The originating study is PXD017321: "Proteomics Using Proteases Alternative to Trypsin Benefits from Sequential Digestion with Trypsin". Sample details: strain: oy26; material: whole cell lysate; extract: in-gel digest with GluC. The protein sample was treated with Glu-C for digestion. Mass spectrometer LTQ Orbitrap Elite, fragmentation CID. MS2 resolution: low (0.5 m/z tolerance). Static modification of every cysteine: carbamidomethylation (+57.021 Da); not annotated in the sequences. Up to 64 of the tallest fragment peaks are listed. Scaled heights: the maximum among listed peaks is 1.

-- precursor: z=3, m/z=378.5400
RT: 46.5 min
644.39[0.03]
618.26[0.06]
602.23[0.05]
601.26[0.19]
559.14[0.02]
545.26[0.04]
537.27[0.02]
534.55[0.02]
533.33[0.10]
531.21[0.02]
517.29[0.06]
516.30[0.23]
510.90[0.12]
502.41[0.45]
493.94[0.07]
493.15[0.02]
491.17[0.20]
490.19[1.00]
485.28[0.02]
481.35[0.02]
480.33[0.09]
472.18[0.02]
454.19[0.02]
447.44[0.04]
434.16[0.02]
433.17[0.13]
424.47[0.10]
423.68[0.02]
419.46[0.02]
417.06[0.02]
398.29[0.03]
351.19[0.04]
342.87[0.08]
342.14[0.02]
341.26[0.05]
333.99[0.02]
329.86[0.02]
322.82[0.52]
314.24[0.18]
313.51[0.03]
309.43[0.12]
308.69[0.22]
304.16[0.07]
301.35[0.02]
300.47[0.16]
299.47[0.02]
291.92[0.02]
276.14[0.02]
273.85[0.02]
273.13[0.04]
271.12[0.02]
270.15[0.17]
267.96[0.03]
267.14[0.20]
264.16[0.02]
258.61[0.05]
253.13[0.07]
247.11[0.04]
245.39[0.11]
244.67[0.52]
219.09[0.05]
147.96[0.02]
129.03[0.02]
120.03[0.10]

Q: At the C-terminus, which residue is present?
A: Residue: glutamate (E).

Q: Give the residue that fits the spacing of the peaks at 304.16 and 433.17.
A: Subtraction gives 129.01, which matches the residue mass of glutamate (E) (129.04).

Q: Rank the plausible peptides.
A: IRVFQGERE
Conf.: 0.99
Alternatives: none found

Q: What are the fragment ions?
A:
F immonium	120.03
y1	147.96
y4++	245.39
b2-NH3	253.13
b4++	258.61
b2	270.15
y2	304.16
y5++	309.43
b5++	322.82
a3	341.26
y3	433.17
y3 isotope	434.16
y4-H2O	472.18
y4	490.19
y4 isotope	491.17
b8++	493.94
y8++	510.90
b4	516.30
b4 isotope	517.29
y5-NH3	601.26
y5-NH3 isotope	602.23
y5	618.26
b5	644.39

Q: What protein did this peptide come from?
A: Iron-sulfur cluster biogenesis chaperone, mitochondrial (ssc1, P22774), residues 481 to 489.

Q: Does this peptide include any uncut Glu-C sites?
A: Cleavage did not occur after E7; the total is 1.

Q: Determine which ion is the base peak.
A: m/z 490.19 is assigned as y4, that is, the last 4 residues (GERE), charge 1+.